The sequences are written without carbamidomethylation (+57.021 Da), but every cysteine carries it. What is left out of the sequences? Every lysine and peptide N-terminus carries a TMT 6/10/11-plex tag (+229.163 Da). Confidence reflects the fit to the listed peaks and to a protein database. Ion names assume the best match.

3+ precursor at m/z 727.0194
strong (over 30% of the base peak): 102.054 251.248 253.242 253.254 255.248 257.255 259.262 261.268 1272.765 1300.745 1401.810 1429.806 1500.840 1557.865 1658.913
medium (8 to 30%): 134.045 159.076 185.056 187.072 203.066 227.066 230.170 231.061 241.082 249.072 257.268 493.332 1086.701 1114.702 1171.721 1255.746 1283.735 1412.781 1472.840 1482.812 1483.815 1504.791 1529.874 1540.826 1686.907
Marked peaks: 134.045: y1 +D | 249.072: y2 +D | 493.332: b4²⁺ | 1114.702: b5 +E | 1171.721: b6 +G | 1429.806: b8 +EE | 1500.840: b9 +A | 1557.865: b10 +G | 1686.907: b11 +E | 231.061: y2-H2O | 1283.735: b7-NH3 | 1412.781: b8-NH3 | 1483.815: b9-NH3 | 1540.826: b10-NH3 | 1086.701: a5 | 1401.810: a8 | 1472.840: a9 | 1529.874: a10 | 1658.913: a11 | 102.054: imm. E | 230.170: intact tag
Best hit: RKLEEGEEAGEEDDD - high
Calculated mass: 2178.0330 Da; Matched intensity: 55%; Bond coverage: 9 of 14; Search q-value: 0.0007; Protein match: Acidic leucine-rich nuclear phosphoprotein 32 family member A/C/D (MGAL_10B035615, A0A8B6EAG8); Residues whose order the peaks leave open: R1-E4, E12-D13

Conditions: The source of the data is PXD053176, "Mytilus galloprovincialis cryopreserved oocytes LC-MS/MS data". Sample species: Mytilus galloprovincialis. Sample details: material: oocytes; multiplexed conditions: seawater control, DMSO 1.5 M, ethylene glycol 1.5 M, each cryoprotectant with flash freezing or monitored slow freezing; fraction: 1. Proteolysis was carried out with trypsin. For these measurements the instrument was LTQ Orbitrap Elite.